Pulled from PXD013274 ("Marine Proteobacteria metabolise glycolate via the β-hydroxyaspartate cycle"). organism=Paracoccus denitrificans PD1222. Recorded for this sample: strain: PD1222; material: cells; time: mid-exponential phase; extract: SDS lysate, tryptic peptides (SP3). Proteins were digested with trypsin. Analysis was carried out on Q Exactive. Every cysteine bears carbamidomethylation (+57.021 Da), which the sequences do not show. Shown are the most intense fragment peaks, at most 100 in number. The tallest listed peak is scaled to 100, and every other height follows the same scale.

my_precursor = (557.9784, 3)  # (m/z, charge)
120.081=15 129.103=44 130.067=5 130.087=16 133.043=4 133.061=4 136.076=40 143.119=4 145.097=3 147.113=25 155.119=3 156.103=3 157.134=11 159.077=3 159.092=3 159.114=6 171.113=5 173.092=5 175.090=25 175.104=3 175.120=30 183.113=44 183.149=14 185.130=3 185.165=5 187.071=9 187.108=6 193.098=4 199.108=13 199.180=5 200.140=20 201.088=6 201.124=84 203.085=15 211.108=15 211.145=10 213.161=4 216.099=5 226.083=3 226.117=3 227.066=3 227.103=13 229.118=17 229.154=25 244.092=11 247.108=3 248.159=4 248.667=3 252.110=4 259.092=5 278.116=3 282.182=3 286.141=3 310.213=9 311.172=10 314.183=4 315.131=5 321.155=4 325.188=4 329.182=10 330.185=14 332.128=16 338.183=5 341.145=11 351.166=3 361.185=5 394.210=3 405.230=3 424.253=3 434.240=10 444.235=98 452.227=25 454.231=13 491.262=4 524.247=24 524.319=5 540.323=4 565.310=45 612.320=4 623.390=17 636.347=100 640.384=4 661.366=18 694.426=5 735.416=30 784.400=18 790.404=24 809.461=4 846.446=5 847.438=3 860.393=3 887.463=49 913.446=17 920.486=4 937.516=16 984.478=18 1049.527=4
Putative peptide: AKNPLVADQVAINYR, 99%
Mods: none
Share of listed intensity explained: 33%
Protein's organism: Paracoccus denitrificans
Precursor neutral mass: 1670.913 Da
Identified fragments: 175.120 (y1), 338.183 (y2), 452.227 (y3), 565.310 (y4), 636.347 (y5), 735.416 (y6), 200.140 (b2), 314.183 (b3), 524.319 (b5), 623.390 (b6), 694.426 (b7), 809.461 (b8), 405.230 (b8²⁺), 937.516 (b9), 321.155 (y2-NH3), 846.446 (y7-NH3), 183.113 (b2-NH3), 394.210 (b4-NH3), 920.486 (b9-NH3), 286.141 (internal VAD), 310.213 (internal PLV), 315.131 (internal ADQ), 325.188 (internal NPL), 136.076 (Imm-Y)